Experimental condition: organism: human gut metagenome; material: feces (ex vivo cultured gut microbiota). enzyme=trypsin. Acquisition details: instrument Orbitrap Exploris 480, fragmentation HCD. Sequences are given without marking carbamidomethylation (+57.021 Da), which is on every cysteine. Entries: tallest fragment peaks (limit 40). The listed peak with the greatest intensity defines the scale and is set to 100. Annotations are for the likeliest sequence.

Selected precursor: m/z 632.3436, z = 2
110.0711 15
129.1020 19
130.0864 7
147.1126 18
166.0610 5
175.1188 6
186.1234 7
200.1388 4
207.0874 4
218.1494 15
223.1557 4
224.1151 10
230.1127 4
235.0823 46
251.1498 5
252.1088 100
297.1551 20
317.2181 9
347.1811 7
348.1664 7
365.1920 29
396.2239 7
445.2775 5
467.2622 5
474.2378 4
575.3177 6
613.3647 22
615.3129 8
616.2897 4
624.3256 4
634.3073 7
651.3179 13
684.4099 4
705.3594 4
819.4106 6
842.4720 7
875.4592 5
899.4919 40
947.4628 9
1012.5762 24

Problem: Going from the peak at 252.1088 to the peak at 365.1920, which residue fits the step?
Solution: Subtraction gives 113.0832, which matches the residue mass of leucine or isoleucine (L/I) (113.0841).

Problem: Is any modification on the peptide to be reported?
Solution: No modifications to list.

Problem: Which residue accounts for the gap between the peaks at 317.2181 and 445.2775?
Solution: The distance between the peaks is 128.0594, which fits the residue mass of glutamine (Q), 128.0586.

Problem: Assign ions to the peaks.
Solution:
mz,ion
110.0711,imm. H
129.1020,y1-18
130.0864,y1-17
147.1126,y1
200.1388,y2-18
218.1494,y2
223.1557,int(HL-28)
224.1151,a2
230.1127,int(GTA)
235.0823,b2-17
251.1498,int(HL)
252.1088,b2
297.1551,int(PAQ)
317.2181,y3
347.1811,b3-18
348.1664,b3-17
365.1920,b3
396.2239,int(PAQV)
445.2775,y4
467.2622,int(PAQVA)
474.2378,b10^2
575.3177,y12^2
613.3647,y6
651.3179,b7
819.4106,b9
842.4720,y9
899.4919,y10
947.4628,b10
1012.5762,y11

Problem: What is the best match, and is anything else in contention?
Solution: NHLGGTAPAQVAK - 99%

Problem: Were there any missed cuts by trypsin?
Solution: No site was missed.

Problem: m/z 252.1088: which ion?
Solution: The m/z 252.1088 peak is b2, meaning the first 2 residues (NH), charge 1+.

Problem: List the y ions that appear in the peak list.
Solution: y1, y2, y3, y4, y6, y9, y10, y11 and y12.

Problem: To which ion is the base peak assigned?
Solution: The signal at m/z 252.1088 is annotated b2: the first 2 residues (NH), charge 1+.